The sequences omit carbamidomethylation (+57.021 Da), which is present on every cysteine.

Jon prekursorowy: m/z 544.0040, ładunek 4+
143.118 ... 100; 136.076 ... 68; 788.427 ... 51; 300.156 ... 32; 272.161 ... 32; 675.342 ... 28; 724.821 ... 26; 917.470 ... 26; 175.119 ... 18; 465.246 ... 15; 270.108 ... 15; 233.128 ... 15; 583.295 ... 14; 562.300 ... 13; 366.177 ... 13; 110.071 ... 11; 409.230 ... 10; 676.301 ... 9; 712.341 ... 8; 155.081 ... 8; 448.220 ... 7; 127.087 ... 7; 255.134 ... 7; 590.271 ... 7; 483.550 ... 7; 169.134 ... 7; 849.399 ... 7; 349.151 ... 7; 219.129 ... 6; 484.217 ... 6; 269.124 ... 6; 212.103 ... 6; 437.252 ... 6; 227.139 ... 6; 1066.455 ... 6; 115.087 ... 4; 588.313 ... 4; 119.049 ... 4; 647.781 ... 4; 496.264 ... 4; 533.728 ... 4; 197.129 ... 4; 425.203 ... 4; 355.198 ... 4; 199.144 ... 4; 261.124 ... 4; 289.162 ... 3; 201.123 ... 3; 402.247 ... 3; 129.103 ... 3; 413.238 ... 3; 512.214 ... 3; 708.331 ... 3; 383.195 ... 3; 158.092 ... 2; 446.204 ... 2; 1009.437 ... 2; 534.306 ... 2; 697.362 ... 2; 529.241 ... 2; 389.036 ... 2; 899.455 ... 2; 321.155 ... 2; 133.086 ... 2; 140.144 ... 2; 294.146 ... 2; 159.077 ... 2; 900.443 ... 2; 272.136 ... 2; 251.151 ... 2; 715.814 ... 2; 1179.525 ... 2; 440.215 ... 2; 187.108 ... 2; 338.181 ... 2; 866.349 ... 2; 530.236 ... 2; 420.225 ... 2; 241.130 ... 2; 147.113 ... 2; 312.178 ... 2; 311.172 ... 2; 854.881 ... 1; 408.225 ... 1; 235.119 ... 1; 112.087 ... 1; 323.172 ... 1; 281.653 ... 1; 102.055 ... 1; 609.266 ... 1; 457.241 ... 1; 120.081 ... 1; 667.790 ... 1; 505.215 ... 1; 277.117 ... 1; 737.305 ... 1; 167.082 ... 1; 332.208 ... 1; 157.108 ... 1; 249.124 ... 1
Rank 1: GPNPVPYPGDLGCHESSPHR
Est. probability: 99%
Next best: n/a
Modifications: only the fixed ones | Elemental formula: C93H137N29O30S | Explained intensity: 50% | Cleavages seen: 18 of 19 | Protein match: Keratinocyte proline-rich protein (KPRP, Q5T749) | Residues: 503-522 | Order not fixed by the main ion series: G1-P2
Peak identities: 102.055: imm E, 110.071: imm H, 112.087: imm R-NH3, 127.087: a2, 136.076: imm Y, 155.081: b2, 157.108: y1-H2O, 158.092: y1-NH3, 169.134: int(PV-CO), 175.119: y1, 197.129: int(PV), 212.103: int(PN), 233.128: int(PY-CO), 235.119: int(PH), 241.130: a3, 261.124: int(PY), 269.124: b3, 270.108: int(PGD), 311.172: int(NPV), 312.178: y2, 338.181: a4, 349.151: b4-NH3, 366.177: b4, 383.195: int(PGDL), 408.225: int(PNPV), 409.230: y3, 425.203: y7++, 437.252: a5, 440.215: int(PGDLG), 448.220: b5-NH3, 465.246: b5, 483.550: y13+++, 496.264: y4, 505.215: y8++, 533.728: y9++, 534.306: a6, 562.300: b6, 583.295: y5, 590.271: y10++, 647.781: y11++, 667.790: y12-NH3++, 676.301: y12++, 708.331: b7-NH3, 712.341: y6, 715.814: y13-H2O++, 724.821: y13++, 849.399: y7, 854.881: y15++, 1009.437: y8, 1066.455: y9, 1179.525: y10

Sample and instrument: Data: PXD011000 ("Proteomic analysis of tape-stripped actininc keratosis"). Sample species: Homo sapiens. Protease: trypsin. Instrument: Q Exactive; fragmentation: HCD.